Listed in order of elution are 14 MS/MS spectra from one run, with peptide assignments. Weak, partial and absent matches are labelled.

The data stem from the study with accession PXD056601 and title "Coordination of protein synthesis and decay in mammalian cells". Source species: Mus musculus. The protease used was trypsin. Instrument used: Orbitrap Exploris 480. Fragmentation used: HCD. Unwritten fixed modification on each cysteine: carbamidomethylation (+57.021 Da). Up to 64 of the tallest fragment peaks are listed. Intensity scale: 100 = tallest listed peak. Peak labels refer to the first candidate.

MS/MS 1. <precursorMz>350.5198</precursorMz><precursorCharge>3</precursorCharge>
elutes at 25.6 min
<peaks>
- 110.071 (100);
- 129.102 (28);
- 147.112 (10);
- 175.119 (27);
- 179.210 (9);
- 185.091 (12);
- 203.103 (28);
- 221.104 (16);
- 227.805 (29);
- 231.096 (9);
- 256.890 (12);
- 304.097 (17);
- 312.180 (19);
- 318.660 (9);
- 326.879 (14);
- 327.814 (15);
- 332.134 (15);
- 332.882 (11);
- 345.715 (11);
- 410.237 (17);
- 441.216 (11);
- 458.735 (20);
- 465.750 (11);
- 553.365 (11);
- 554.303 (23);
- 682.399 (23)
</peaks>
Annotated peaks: H immonium at 110.07; a(2) at 203.10; y(1) at 175.12; y(4) at 554.30; y(5) at 682.40; y(2) at 312.18; y(6)++ at 410.24; y(3) at 441.22; y(7)-H2O++ at 465.75; b(2) at 231.10
Proposed sequence: TEHKLEHR [0.99]
Elemental formula: C44H72N16O14 | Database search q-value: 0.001

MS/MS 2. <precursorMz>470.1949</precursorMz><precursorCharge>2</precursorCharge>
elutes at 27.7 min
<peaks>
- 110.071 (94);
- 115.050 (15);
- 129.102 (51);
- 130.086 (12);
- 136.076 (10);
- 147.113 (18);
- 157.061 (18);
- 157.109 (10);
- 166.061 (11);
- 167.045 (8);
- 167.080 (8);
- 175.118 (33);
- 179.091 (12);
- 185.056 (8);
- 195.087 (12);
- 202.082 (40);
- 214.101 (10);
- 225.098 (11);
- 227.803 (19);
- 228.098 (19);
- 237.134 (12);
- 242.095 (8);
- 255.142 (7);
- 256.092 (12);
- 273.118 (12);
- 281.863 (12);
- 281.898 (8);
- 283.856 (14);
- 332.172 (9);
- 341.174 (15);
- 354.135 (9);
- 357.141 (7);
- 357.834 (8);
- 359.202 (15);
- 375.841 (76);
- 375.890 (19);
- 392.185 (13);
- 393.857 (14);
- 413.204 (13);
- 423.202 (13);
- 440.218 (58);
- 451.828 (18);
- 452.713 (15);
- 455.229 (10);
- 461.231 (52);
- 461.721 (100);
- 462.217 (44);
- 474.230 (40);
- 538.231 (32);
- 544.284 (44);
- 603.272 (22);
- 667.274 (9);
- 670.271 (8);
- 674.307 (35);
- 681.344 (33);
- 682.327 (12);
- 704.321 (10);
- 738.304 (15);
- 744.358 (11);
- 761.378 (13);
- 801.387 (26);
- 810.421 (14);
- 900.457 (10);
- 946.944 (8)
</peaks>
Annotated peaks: b(2) at 202.08; y(4)-CH4SO at 474.23; y(6)-CH4SO at 674.31; y(1) at 175.12; y(4) at 538.23; y(5)-CH4SO at 603.27; y(3)-CH4SO at 359.20; y(6) at 738.30; y(3) at 423.20; b(3)-NH3 at 256.09; b(3) at 273.12; y(1)-H2O at 157.11; y(5) at 667.27; b(2)-NH3 at 185.06
Proposed sequence: SNAEDTM(ox)R [0.90]
Elemental formula: C34H58N12O17S | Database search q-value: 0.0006

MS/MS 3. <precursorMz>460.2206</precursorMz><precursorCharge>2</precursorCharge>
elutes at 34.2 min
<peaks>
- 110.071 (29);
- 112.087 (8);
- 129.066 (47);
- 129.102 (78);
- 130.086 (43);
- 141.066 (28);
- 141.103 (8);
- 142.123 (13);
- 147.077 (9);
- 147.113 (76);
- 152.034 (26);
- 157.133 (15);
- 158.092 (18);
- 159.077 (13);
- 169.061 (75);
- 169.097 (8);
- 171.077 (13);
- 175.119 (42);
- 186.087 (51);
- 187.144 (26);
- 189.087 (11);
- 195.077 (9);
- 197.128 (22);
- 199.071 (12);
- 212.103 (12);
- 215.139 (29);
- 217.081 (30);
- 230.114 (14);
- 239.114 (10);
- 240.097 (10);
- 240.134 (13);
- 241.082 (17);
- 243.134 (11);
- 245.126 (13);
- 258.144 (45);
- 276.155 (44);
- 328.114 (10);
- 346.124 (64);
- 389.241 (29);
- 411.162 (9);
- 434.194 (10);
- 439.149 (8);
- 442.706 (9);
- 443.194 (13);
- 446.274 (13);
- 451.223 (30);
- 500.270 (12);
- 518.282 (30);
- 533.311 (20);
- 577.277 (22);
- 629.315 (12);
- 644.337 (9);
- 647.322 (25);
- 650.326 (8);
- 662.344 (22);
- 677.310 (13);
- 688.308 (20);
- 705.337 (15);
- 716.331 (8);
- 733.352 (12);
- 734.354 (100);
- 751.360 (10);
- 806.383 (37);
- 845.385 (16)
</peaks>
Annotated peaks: y(1)-H2O at 129.10; y(1) at 147.11; y(2)-H2O at 258.14; y(2) at 276.16; y(1)-NH3 at 130.09; precursor-H2O++ at 451.22; a(2) at 215.14; y(6) at 677.31; b(2) at 243.13
Proposed sequence: ELDASQEK [0.65]; AQSDELEK [0.10]; anything else [0.25]
The fragments do not clearly separate these candidates.

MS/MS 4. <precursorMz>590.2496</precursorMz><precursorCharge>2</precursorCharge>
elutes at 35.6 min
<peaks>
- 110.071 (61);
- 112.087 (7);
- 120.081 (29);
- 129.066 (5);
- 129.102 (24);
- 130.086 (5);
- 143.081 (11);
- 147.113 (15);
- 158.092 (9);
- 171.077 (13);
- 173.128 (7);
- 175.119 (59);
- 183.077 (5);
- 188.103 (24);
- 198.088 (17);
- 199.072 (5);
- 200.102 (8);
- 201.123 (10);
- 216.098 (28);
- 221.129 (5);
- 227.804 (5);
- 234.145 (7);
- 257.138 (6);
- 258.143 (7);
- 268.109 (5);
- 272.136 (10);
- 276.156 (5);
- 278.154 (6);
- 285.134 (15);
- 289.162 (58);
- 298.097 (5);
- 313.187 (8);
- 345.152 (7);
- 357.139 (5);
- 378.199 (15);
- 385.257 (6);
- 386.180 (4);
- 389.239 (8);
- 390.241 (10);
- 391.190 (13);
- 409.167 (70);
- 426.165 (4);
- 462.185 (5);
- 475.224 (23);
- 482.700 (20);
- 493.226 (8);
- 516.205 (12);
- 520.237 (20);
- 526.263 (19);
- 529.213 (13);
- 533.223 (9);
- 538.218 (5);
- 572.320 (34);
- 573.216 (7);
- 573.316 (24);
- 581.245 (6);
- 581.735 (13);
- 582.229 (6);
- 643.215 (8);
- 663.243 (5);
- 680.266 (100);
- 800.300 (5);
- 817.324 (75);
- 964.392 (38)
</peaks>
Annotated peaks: y(5) at 680.27; y(6) at 817.32; y(6)++ at 409.17; H immonium at 110.07; y(1) at 175.12; y(7) at 964.39; F immonium at 120.08; b(2) at 216.10; a(2) at 188.10; y(7)++ at 482.70; y(4) at 520.24; b(2)-H2O at 198.09; int FH at 285.13; y(3) at 391.19; precursor-NH3++ at 581.74; y(2)-H2O at 272.14; y(8)++ at 533.22; y(1)-NH3 at 158.09; b(3)-H2O at 345.15; R-NH3 immonium at 112.09; int FH-CO at 257.14; precursor-H2O++ at 581.25; int HC at 298.10; b(2)-NH3 at 199.07; y(6)-NH3 at 800.30; y(5)-NH3 at 663.24; int TFH at 386.18
Proposed sequence: NTFHCETDR [0.90]
Elemental formula: C47H70N16O18S | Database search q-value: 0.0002

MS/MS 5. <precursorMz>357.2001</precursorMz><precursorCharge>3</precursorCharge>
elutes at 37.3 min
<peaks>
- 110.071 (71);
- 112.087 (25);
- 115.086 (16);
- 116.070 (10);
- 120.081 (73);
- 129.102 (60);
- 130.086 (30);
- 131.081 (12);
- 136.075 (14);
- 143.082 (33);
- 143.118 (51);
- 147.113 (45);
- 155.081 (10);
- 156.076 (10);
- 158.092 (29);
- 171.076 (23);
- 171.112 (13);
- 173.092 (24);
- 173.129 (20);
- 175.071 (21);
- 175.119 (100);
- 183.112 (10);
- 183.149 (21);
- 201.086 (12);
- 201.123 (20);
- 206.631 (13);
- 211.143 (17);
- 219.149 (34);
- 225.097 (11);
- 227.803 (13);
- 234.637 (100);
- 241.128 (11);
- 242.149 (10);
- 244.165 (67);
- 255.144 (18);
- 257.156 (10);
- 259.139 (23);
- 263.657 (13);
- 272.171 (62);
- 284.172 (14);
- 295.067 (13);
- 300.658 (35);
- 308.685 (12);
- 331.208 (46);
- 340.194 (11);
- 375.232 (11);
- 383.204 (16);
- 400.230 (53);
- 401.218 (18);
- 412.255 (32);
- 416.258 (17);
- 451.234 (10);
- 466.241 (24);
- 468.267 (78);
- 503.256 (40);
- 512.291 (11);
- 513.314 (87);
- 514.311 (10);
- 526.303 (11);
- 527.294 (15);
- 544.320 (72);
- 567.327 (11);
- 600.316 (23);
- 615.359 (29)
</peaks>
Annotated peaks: y(2) at 244.17; y(1)-H2O at 129.10; y(1) at 147.11; b(4) at 412.26; y(1)-NH3 at 130.09; b(4)++ at 206.63
Proposed sequence: KPSVEVADPK [0.60]; anything else [0.40]

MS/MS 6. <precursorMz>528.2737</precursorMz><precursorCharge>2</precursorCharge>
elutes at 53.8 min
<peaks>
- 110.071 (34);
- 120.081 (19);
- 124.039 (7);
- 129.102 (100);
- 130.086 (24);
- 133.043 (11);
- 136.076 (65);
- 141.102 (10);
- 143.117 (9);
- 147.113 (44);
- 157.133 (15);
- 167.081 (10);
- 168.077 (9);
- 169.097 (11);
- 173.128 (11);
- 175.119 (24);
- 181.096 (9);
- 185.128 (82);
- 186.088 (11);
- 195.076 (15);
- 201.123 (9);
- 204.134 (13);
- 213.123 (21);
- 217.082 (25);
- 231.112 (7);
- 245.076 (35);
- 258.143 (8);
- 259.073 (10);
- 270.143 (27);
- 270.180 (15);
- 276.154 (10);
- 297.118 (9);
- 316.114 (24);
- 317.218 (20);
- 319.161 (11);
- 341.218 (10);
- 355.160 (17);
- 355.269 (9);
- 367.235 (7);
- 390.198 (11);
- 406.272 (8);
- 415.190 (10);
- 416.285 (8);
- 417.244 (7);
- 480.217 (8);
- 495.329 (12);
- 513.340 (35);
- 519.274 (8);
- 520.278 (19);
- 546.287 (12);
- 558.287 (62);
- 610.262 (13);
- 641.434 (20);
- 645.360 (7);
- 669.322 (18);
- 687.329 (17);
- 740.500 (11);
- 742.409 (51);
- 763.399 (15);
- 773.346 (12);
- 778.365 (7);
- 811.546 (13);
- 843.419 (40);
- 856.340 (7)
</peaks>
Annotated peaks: y(6) at 742.41; y(1) at 175.12; y(4) at 546.29; b(2) at 186.09; b(2)-H2O at 168.08; b(3)-NH3 at 297.12; precursor-H2O++ at 519.27; y(5) at 645.36; y(3) at 417.24
Proposed sequence: QGQPVEIER [0.90]
Elemental formula: C44H74N14O16 | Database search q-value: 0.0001

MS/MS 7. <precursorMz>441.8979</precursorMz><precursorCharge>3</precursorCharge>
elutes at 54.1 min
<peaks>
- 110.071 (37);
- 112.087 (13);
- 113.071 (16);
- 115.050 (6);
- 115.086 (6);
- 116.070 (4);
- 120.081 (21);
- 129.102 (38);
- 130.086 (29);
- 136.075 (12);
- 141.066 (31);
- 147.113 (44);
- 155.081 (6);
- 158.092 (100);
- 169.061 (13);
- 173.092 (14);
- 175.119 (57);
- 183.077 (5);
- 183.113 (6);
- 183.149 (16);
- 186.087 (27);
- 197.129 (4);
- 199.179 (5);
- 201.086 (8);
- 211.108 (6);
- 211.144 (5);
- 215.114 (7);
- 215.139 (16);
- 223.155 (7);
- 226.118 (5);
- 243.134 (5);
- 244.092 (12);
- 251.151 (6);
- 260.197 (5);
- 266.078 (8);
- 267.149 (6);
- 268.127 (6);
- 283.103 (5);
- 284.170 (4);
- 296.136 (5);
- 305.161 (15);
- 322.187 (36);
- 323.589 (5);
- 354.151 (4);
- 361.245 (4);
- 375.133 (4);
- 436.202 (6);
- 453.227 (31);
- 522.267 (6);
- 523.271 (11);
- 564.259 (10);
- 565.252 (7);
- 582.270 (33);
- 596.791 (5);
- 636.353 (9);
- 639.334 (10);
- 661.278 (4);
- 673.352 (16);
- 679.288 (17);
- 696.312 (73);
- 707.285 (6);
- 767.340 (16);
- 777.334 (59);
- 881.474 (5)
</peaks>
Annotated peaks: y(1) at 147.11; y(1)-H2O at 129.10; y(1)-NH3 at 130.09; a(2) at 215.14; Y immonium at 136.08; y(5) at 639.33; b(2) at 243.13; y(7) at 881.47; y(10)-H2O++ at 596.79; y(2) at 260.20; y(3) at 361.25
Proposed sequence: IEAENKYDTIK [0.90]
Elemental formula: C58H94N14O21 | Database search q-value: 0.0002
Likely also present: NANEMFR (2+), giving y(1) at 175.12; b(2) at 186.09; y(2) at 322.19; y(3) at 453.23; y(4) at 582.27; y(5) at 696.31; b(6) at 707.29

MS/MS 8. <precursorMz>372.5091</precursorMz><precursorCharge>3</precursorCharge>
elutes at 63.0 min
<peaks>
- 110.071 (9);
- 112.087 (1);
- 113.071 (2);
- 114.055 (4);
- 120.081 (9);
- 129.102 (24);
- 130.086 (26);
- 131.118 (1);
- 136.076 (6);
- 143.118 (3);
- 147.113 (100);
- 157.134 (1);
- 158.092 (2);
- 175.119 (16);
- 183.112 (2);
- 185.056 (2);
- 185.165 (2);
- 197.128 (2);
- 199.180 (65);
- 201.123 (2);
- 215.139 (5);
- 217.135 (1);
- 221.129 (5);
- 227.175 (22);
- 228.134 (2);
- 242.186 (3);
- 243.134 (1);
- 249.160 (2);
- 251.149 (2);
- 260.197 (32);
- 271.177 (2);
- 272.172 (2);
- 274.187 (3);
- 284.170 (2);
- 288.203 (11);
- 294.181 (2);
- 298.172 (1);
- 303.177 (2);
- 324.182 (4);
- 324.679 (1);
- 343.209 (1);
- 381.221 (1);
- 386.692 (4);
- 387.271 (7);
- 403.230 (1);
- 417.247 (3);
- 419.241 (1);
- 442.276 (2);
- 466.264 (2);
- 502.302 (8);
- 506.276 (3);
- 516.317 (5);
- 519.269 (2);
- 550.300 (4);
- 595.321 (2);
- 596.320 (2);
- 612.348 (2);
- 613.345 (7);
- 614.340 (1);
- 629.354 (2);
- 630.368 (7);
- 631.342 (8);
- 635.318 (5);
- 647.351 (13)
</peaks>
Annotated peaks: y(1) at 175.12; y(2) at 288.20; H immonium at 110.07; y(5) at 635.32; y(6)++ at 386.69; y(4) at 506.28; y(1)-NH3 at 158.09; y(2)-NH3 at 271.18; y(3) at 419.24; R-NH3 immonium at 112.09
Proposed sequence: DDLHESMLR [0.90]
Elemental formula: C45H74N14O17S | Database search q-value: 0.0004

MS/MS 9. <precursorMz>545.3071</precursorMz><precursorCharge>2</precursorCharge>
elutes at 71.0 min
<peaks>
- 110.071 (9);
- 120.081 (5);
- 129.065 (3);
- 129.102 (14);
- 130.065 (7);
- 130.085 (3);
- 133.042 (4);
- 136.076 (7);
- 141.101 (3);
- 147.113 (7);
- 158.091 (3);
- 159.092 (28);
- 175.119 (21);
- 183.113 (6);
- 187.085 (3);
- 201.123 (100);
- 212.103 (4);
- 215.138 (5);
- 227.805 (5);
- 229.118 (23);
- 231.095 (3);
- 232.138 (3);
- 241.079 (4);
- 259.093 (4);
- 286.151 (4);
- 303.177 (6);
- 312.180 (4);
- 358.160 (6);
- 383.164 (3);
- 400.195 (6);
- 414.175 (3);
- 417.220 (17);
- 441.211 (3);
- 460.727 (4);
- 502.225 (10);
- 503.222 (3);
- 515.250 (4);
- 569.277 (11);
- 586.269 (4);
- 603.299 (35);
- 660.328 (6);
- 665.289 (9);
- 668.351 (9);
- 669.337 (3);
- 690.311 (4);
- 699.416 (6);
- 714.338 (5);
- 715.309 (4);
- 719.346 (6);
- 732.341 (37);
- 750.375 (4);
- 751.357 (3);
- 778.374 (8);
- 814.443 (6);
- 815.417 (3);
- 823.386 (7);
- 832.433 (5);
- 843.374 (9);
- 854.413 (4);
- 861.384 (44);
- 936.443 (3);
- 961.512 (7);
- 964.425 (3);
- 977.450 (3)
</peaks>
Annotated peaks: y(1) at 175.12; y(8) at 961.51; y(7) at 814.44; y(6) at 699.42; F immonium at 120.08; y(1)-NH3 at 158.09
Proposed sequence: KFDSPNILR [0.90]
Elemental formula: C49H80N14O14 | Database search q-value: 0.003
Likely also present: ERTDYLWVQEHR (3+), giving b(2) at 286.15; y(2) at 312.18; b(4) at 502.23; y(4) at 569.28; b(5) at 665.29; y(5) at 668.35; b(6) at 778.37

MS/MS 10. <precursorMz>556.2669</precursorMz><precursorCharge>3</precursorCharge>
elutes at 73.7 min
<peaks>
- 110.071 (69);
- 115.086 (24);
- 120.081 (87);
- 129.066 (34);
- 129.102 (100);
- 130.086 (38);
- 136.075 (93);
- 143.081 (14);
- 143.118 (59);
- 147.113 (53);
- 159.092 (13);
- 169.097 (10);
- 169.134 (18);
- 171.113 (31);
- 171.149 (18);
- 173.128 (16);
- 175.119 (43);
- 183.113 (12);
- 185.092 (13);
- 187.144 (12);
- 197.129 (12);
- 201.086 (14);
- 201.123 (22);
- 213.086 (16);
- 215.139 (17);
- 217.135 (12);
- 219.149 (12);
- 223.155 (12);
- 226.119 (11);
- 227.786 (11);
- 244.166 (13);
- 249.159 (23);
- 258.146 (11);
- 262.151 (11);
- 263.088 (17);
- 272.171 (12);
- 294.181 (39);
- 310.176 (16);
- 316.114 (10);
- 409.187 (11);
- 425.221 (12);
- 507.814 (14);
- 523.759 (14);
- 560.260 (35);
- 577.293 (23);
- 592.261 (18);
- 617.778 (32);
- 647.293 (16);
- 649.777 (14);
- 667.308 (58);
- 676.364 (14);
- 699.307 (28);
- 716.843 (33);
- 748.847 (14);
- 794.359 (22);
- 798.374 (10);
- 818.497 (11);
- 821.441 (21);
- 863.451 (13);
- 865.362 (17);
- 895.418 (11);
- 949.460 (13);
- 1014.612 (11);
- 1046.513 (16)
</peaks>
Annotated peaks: F immonium at 120.08; a(2) at 143.12; y(11)-CH4SO++ at 667.31; y(1) at 175.12; y(9)-CH4SO++ at 560.26; y(12)-CH4SO++ at 716.84; y(10)-CH4SO++ at 617.78; b(2) at 171.11; y(11)++ at 699.31; y(9)++ at 592.26; y(10)++ at 649.78; y(12)++ at 748.85; b(9) at 949.46
Proposed sequence: GLVVDM(ox)NGFEEERR [0.90]
Elemental formula: C69H111N21O25S | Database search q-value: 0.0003

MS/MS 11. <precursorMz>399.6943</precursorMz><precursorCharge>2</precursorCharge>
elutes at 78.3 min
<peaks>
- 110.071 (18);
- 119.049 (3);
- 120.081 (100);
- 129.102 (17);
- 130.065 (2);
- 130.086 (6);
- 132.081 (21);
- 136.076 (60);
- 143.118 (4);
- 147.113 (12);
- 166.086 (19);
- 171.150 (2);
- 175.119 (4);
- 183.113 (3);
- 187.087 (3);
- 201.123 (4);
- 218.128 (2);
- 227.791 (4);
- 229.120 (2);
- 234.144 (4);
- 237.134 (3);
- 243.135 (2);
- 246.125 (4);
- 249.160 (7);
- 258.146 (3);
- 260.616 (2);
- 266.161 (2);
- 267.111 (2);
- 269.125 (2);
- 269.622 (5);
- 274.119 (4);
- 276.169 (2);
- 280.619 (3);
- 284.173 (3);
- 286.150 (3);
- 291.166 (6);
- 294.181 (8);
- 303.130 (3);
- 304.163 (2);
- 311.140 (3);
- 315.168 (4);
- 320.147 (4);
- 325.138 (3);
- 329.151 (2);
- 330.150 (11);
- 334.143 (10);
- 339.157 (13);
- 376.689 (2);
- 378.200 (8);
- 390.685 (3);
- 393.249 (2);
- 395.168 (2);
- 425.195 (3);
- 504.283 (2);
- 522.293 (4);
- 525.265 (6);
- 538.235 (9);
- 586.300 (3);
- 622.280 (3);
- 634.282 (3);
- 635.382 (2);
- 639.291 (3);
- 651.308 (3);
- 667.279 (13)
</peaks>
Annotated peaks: F immonium at 120.08; y(1)-H2O at 129.10; y(1) at 147.11; y(4) at 378.20; y(1)-NH3 at 130.09; y(5) at 525.27; y(3) at 291.17; a(2) at 246.13; b(2) at 274.12; y(2) at 234.14; precursor-H2O++ at 390.69
Proposed sequence: CLFSGSK [0.98]
Elemental formula: C34H55N9O11S | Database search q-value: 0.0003

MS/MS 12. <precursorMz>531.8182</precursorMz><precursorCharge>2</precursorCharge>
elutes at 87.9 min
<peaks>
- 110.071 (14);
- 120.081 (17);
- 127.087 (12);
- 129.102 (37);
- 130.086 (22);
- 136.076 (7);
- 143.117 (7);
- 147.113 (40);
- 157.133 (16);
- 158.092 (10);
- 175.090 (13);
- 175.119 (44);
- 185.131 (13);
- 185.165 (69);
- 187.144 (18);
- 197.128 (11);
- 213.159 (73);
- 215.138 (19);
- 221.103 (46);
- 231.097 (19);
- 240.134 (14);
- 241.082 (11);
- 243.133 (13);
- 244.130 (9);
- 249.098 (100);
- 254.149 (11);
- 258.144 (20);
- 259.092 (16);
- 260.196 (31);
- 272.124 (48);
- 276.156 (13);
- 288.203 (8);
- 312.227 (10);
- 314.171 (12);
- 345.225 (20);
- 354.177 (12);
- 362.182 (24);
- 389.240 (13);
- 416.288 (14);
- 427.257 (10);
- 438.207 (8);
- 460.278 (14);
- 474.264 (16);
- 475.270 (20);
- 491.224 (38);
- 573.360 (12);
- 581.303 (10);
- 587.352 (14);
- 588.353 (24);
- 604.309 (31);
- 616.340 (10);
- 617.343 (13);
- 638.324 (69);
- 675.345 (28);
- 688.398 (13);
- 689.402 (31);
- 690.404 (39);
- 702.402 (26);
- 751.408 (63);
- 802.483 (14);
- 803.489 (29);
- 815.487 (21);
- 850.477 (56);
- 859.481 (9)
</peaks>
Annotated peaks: b(2) at 213.16; a(2) at 185.17; y(6) at 751.41; y(7) at 850.48; y(1) at 147.11; y(1)-H2O at 129.10; y(1)-NH3 at 130.09; b(3) at 312.23; y(2)-H2O at 244.13; Y immonium at 136.08
Proposed sequence: VIVYLGRDK [0.99]
Elemental formula: C49H83N13O13 | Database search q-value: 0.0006
Likely also present: EELTLEGIR (2+), giving y(1) at 175.12; b(2) at 259.09; y(2) at 288.20; y(3) at 345.23; y(4) at 474.26; y(5) at 587.35; y(6) at 688.40

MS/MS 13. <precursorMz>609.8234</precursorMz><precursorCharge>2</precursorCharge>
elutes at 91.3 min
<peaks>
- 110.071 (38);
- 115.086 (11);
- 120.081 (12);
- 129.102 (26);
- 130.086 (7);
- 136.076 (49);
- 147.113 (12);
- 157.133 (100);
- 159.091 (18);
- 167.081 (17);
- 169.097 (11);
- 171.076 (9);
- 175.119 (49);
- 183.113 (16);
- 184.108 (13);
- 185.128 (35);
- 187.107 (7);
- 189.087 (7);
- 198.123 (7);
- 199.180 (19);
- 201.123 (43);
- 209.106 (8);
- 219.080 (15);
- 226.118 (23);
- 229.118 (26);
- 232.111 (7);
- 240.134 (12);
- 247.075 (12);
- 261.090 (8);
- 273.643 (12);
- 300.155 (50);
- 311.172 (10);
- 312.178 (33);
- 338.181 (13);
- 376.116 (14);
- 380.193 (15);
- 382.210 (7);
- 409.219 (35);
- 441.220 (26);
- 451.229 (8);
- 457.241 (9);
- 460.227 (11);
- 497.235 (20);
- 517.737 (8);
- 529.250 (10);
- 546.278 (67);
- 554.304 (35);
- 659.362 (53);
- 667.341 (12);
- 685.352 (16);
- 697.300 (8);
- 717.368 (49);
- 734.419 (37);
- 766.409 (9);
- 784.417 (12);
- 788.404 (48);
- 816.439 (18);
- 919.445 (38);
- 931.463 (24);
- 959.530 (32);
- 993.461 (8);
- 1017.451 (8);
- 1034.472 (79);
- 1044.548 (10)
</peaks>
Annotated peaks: b(5)-NH3++ at 300.16; y(1) at 175.12; b(8) at 931.46; b(2) at 226.12; F immonium at 120.08; b(7) at 784.42; b(4) at 460.23; b(9) at 1044.55; b(7)-H2O at 766.41; a(2) at 198.12
Proposed sequence: QPSFRAPM(ox)LR [0.90]
Elemental formula: C53H87N17O14S | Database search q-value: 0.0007

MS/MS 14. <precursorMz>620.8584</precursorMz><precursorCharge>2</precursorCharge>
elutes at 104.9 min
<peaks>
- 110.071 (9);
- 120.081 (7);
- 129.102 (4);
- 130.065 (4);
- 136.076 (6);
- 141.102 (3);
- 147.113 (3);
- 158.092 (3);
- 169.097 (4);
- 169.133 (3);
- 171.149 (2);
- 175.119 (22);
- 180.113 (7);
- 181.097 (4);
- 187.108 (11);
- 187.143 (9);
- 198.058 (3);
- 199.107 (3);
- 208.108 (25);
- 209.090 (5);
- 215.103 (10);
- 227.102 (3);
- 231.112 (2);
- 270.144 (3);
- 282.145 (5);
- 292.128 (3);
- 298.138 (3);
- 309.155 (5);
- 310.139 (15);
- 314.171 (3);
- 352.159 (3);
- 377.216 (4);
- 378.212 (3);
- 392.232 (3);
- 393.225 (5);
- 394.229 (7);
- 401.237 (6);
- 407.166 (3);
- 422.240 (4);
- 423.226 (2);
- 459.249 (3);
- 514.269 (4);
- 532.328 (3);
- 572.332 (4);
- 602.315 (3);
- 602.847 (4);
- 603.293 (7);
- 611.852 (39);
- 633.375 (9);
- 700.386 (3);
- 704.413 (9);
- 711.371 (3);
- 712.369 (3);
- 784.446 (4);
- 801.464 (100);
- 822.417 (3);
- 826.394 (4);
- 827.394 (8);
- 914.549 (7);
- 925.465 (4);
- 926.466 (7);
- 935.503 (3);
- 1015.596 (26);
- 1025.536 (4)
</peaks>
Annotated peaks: y(7) at 801.46; precursor-H2O++ at 611.85; y(9) at 1015.60; b(2)-H2O at 208.11; y(1) at 175.12; b(3)-NH3 at 310.14; y(6) at 704.41; y(5) at 633.38; y(8) at 914.55; y(7)++ at 401.24; b(2)-NH3 at 209.09; b(3)-H2O at 309.16; int PT-H2O at 181.10; int PATML at 514.27; int PA at 169.10; b(4)-H2O at 422.24; y(4) at 532.33; int PAT at 270.14; int PA-CO at 141.10; b(9)-H2O at 935.50; y(1)-NH3 at 158.09; int PT at 199.11; y(7)-H2O++ at 392.23; b(8)-H2O at 822.42; b(4)-NH3 at 423.23
Proposed sequence: QPTLPATMLIR [0.99]
Elemental formula: C55H97N15O15S | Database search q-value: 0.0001